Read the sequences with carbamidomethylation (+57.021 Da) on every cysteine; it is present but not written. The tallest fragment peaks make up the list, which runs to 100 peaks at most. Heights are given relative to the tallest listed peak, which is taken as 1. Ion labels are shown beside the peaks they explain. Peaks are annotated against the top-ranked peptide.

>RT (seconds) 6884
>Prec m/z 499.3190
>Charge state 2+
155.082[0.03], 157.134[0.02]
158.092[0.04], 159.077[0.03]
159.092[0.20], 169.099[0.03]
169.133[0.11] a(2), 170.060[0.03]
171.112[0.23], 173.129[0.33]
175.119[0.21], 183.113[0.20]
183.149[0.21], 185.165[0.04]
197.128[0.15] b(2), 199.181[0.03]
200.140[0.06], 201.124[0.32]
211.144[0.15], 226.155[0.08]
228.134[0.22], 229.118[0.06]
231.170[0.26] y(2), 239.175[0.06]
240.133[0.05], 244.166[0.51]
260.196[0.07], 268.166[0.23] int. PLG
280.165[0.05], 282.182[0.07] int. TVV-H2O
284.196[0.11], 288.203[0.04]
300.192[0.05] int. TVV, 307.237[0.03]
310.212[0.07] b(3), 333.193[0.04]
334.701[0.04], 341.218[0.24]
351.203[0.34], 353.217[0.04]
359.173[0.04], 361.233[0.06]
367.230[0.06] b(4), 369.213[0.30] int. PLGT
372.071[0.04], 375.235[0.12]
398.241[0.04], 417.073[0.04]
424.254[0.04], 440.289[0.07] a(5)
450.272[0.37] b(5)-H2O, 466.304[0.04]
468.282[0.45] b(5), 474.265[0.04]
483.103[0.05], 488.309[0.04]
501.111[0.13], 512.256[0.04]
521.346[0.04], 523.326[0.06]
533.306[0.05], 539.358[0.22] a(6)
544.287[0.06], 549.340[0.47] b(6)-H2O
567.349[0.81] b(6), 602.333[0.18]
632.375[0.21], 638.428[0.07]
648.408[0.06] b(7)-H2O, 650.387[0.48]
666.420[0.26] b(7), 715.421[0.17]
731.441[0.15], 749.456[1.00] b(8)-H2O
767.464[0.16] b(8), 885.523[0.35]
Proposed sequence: VPLGTVVTVL - 99%
Theoretical neutral mass: 996.6219 Da | Precursor mass error: +1.5 ppm | Matched intensity: 44% | Backbone bonds with an ion: 7 of 9 | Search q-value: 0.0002 | Observed mass: 996.623 Da | Order taken from the database: V1-P2, V9-L10
Probably mixed in: IGLLNLMPK, 2+, precursor 499.81. Ions: b(2) 171.11, y(2) 244.17, b(3) 284.20, y(5) 602.33, y(6) 715.42, y(8) 885.52

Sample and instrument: Species listed for the study: Alteromonas macleodii and Ruegeria pomeroyi DSS-3. The sample: strain: DSS-3; material: cells; medium: acetate. Protein digestion was performed with trypsin. Spectrometer: Orbitrap Fusion.